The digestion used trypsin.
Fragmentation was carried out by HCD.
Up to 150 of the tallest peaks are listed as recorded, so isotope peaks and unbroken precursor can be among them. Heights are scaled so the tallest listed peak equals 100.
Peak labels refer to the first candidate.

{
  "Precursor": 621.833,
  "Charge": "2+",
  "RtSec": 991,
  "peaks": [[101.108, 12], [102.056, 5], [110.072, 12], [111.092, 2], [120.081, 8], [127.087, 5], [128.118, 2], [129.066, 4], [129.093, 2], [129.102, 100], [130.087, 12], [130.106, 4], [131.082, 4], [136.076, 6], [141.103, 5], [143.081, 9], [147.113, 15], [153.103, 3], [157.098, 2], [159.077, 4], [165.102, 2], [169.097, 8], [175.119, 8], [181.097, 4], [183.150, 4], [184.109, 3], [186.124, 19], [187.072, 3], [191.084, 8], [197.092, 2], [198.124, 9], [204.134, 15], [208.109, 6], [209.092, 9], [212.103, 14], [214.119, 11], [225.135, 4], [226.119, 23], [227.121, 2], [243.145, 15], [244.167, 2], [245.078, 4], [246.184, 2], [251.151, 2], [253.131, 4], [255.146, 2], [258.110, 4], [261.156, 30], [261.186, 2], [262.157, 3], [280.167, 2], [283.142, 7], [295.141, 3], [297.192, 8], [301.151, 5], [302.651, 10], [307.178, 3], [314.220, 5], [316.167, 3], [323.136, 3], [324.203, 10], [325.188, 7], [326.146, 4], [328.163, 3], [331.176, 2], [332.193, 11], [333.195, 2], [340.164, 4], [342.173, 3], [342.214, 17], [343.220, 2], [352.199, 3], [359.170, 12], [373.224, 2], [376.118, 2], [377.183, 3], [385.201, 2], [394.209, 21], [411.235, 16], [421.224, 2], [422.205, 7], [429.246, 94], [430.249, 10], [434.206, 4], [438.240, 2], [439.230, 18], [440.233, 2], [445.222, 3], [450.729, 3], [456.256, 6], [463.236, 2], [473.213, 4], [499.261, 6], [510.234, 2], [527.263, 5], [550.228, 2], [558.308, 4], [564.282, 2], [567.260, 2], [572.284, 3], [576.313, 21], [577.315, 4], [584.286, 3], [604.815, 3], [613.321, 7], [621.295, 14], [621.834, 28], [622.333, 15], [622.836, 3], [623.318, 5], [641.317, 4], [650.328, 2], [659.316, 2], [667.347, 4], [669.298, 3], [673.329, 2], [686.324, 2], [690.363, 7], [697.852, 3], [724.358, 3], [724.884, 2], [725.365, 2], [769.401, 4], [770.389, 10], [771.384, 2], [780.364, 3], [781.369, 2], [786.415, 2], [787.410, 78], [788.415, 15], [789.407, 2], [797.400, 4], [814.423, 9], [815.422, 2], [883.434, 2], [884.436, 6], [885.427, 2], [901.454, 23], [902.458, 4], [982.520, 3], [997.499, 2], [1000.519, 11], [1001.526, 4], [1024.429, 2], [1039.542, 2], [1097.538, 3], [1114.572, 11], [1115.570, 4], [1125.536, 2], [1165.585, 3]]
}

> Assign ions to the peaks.
| m/z | ion |
|---|---|
| 147.113 | y1 +K |
| 204.134 | y2 +G |
| 261.156 | y3 +G |
| 332.193 | y4 +A |
| 429.246 | y5 +P |
| 576.313 | y6 +F |
| 690.363 | y7 +N |
| 787.410 | y8 +P |
| 394.209 | y8^2+ |
| 901.454 | y9 +N |
| 1000.519 | y10 +V |
| 1114.572 | y11 +N |
| 243.145 | b2 +KN |
| 342.214 | b3 +V |
| 456.256 | b4 +N |
| 667.347 | b6 +PN |
| 814.423 | b7 +F |
| 982.520 | b9 +PA |
| 1039.542 | b10 +G |
| 129.102 | y1-H2O |
| 130.087 | y1-NH3 |
| 186.124 | y2-H2O |
| 673.329 | y7-NH3 |
| 770.389 | y8-NH3 |
| 1097.538 | y11-NH3 |
| 225.135 | b2-H2O |
| 226.119 | b2-NH3 |
| 324.203 | b3-H2O |
| 325.188 | b3-NH3 |
| 439.230 | b4-NH3 |
| 650.328 | b6-NH3 |
| 797.400 | b7-NH3 |
| 101.108 | a1 |
| 314.220 | a3 |
| 613.321 | prec-NH3^2+ |
| 621.834 | prec^2+ |
| 129.066 | internal-AG |
| 141.103 | internal-PA-CO |
| 169.097 | internal-PA |
| 184.109 | internal-NP-CO |
| 212.103 | internal-NP |
| 214.119 | internal-NV |
| 283.142 | internal-PAGG |
| 316.167 | internal-FPA |
| 326.146 | internal-NPN |
| 328.163 | internal-NVN |
| 359.170 | internal-PNF |
| 473.213 | internal-NPNF |
| 527.263 | internal-PNFPA |
| 584.286 | internal-PNFPAG |
| 120.081 | imm(F) |
| 130.106 | y1-H2O isotope |
| 227.121 | b2-NH3 isotope |
| 262.157 | y3 isotope |
| 333.195 | y4 isotope |
| 343.220 | b3 isotope |
| 430.249 | y5 isotope |
| 440.233 | b4-NH3 isotope |
| 577.315 | y6 isotope |
| 622.333 | prec^2+ isotope |
| 622.836 | prec^2+ 2nd isotope |
| 788.415 | y8 isotope |
| 815.422 | b7 isotope |
| 902.458 | y9 isotope |
| 1001.526 | y10 isotope |
| 1115.570 | y11 isotope |

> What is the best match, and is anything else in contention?
KNVNPNFPAGGK
Probability correct: 99%

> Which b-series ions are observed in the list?
b2, b3, b4, b6, b7, b9 and b10.